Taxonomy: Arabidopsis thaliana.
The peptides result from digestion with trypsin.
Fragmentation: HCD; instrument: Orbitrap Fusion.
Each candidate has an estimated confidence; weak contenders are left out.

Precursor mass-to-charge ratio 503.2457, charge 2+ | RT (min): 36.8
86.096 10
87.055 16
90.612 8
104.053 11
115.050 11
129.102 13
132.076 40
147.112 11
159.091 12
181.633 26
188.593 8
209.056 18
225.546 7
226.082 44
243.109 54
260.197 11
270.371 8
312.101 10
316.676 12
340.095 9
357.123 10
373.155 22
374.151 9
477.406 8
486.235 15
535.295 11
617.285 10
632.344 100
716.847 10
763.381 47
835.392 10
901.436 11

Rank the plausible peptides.
NQMPSGMIK
Confidence: 0.99
Runners-up: none in contention

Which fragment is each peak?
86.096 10 imm. L/I
87.055 16 a1
90.612 8 n/a
104.053 11 imm. M
115.050 11 n/a
129.102 13 y1-H2O
132.076 40 n/a
147.112 11 y1
159.091 12 n/a
181.633 26 n/a
188.593 8 n/a
209.056 18 n/a
225.546 7 n/a
226.082 44 b2-NH3
243.109 54 b2
260.197 11 y2
270.371 8 n/a
312.101 10 n/a
316.676 12 y6^2
340.095 9 n/a
357.123 10 b3-NH3
373.155 22 int. MPSG
374.151 9 b3
477.406 8 n/a
486.235 15 int. PSGMI
535.295 11 y5
617.285 10 n/a
632.344 100 y6
716.847 10 n/a
763.381 47 y7
835.392 10 n/a
901.436 11 n/a

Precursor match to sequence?
Calculated m/z 503.2464 implies an error of -1.5 ppm.

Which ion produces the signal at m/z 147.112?
The annotation at m/z 147.112 is y1, which stands for the last residue (K), charge 1+.